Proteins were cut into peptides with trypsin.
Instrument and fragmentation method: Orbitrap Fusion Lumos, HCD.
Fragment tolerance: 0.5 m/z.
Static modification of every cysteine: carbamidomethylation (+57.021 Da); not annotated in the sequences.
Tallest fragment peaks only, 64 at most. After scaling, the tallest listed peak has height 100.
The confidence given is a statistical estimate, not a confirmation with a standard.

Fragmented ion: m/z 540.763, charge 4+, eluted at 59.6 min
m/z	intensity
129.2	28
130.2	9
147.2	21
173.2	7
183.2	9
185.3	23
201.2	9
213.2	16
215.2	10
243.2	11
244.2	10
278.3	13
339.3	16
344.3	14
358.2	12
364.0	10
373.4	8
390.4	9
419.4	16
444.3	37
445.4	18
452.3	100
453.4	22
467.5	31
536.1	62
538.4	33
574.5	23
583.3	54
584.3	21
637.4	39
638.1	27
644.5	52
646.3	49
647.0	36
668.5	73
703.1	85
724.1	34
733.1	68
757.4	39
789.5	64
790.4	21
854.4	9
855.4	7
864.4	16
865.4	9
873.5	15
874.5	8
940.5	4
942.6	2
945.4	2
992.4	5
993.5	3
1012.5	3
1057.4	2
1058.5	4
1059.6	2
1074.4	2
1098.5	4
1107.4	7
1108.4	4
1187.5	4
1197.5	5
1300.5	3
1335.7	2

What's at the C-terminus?
Lysine, K.

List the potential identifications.
* HSNLMLEDLDKTQDELMK | 99%

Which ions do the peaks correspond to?
147.2 (y1), 278.3 (y2), 864.4 (y7), 992.4 (y8), 1107.4 (y9), 1335.7 (y11), 668.5 (y11^2), 733.1 (y12^2), 789.5 (y13^2), 646.3 (y16^3), 339.3 (b3), 452.3 (b4), 583.3 (b5), 940.5 (b8), 129.2 (y1-H2O), 453.4 (b4 iso1), 584.3 (b5 iso1), 865.4 (y7 iso1), 993.5 (y8 iso1), 1108.4 (y9 iso1)

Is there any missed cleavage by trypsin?
1 missed, following K11.

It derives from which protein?
Isoform 2 of Band 4.1-like protein 3 (Epb41l3, Q9WV92-2), residues 562 to 579.

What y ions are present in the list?
y1, y2, y7, y8, y9, y11, y12, y13 and y16.